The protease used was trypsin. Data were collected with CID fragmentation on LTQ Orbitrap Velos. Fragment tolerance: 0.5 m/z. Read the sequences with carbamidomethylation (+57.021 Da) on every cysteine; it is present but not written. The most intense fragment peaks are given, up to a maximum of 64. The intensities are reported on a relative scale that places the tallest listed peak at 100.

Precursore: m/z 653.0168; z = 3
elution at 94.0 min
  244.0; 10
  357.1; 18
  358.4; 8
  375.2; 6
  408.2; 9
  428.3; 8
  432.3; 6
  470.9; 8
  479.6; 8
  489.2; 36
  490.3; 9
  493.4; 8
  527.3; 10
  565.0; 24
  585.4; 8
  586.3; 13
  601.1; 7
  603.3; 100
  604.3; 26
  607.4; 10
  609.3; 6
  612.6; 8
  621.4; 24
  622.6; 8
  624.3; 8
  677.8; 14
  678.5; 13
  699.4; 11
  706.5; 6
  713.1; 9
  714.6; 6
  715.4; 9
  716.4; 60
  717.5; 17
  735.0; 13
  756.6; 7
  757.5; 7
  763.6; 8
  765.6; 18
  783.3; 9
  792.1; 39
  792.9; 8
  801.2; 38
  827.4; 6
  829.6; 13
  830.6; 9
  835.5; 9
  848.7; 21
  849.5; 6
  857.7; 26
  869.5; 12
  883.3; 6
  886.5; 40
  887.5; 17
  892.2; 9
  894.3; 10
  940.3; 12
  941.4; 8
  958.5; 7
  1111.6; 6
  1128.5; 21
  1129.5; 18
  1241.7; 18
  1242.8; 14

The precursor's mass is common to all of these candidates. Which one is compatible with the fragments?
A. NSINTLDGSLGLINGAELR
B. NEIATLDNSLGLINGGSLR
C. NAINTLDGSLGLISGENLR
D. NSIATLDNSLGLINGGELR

B; NEIATLDNSLGLINGGSLR. Counting the matched b and y ions gives 1 for A, 20 for B, 4 for C and 6 for D.

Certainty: 99%
Explained peaks: b(2)+ = 244.0 | b(3)+ = 357.1 | y(3)+ = 375.2 | b(4)+ = 428.3 | y(4)+ = 432.3 | b(9)-H2O++ = 470.9 | b(9)++ = 479.6 | y(5)+ = 489.2 | y(5)+ M+1 = 490.3 | b(10)-H2O++ = 527.3 | b(11)++ = 565.0 | y(6)-H2O+ = 585.4 | y(6)-NH3+ = 586.3 | y(12)++ = 601.1 | y(6)+ = 603.3 | y(6)+ M+1 = 604.3 | b(12)++ = 621.4 | b(6)-H2O+ = 624.3 | b(13)++ = 677.8 | y(7)-NH3+ = 699.4 | y(7)+ = 716.4 | y(7)+ M+1 = 717.5 | b(14)++ = 735.0 | y(15)-H2O++ = 756.6 | b(7)+ = 757.5 | b(15)++ = 763.6 | y(15)++ = 765.6 | b(16)++ = 792.1 | y(16)++ = 801.2 | b(17)++ = 835.5 | y(17)++ = 857.7 | y(9)-NH3+ = 869.5 | y(9)+ = 886.5 | y(9)+ M+1 = 887.5 | b(18)++ = 892.2 | b(9)+ = 958.5 | b(11)-NH3+ = 1111.6 | b(11)+ = 1128.5 | b(11)+ M+1 = 1129.5 | b(12)+ = 1241.7 | b(12)+ M+1 = 1242.8